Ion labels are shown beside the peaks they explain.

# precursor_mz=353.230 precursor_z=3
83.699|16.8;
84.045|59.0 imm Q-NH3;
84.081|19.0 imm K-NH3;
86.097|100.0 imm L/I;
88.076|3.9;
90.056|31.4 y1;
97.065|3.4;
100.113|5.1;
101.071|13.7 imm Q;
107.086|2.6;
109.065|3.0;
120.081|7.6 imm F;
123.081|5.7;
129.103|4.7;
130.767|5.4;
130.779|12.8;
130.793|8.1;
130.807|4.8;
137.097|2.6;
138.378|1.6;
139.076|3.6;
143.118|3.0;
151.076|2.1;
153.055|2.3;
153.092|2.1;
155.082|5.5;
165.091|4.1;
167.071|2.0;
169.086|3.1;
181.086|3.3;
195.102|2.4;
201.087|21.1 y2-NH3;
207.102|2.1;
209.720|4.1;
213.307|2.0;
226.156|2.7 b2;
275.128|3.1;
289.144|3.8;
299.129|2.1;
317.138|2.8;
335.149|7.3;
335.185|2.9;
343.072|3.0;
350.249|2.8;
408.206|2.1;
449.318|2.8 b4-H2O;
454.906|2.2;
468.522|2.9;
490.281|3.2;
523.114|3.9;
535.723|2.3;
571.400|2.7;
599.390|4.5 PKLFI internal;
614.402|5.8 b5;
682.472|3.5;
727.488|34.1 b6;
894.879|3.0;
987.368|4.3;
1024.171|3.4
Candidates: {"KPKLFIIQA": "low, 50%", "KPKIFIIQA": "low, 50%"}
I/L variants: identical fragment masses.
Measured neutral mass: 1056.668 Da

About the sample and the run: Biological source: Homo sapiens. The sample: material: leukemic blasts; clinical group: acute myeloid leukemia; extract: MHC class I peptides. No protease was used to prepare these peptides. MS instrument: Q Exactive HF.